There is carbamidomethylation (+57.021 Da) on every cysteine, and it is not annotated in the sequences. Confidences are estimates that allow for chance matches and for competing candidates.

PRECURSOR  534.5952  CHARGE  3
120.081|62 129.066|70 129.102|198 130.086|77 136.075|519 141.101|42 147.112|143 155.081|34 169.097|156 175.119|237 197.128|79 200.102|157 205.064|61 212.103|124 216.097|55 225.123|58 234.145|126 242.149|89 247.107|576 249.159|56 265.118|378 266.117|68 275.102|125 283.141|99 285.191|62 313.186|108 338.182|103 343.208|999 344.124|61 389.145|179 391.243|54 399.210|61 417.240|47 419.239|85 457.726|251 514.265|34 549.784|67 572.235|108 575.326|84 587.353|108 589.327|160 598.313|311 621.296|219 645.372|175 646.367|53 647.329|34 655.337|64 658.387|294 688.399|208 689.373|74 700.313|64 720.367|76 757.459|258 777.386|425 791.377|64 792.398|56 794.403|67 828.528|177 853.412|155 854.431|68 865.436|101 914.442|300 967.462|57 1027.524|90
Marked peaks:
| m/z | ion |
|---|---|
| 175.119 | y1 |
| 343.208 | y3 |
| 621.296 | y5 |
| 720.367 | y6 |
| 777.386 | y7 |
| 914.442 | y8 |
| 457.726 | y8++ |
| 1027.524 | y9 |
| 514.265 | y9++ |
| 549.784 | y10++ |
| 598.313 | y11++ |
| 399.210 | y11+++ |
| 655.337 | y12++ |
| 275.102 | b2-H2O |
| 389.145 | b3-H2O |
| 265.118 | a2 |
| 141.101 | internal PA-CO |
| 169.097 | internal PA |
| 212.103 | internal NP |
| 283.141 | internal NPA |
| 419.239 | internal PAIH |
| 575.326 | internal PAIHGV |
| 136.075 | imm. Y |
Putative IDs:
  EYNPAIHGVYDPAR - very strong
Modified residues: none | Calculated monoisotopic mass: 1600.7634 Da | Error: +0.2 ppm | Explained intensity: 52% | Backbone bonds with an ion: 10 of 13 | Precursor neutral mass: 1600.764 Da | Residues whose order the peaks leave open: E1-Y2, Y10-D11, P12-A13
Looks chimeric with: GAALVAAVAAQK [z=2] - b2 129.066, y1 147.112, b3 200.102, b4 313.186, y6 587.353, y7 658.387, y8 757.459

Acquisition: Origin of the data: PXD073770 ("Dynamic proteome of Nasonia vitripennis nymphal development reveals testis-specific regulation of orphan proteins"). The origin of the sample is Nasonia vitripennis. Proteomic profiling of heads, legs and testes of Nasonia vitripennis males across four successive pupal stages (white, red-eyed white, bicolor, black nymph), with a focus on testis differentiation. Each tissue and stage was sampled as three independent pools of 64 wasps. Digested with trypsin. Spectra were acquired on Q Exactive HF.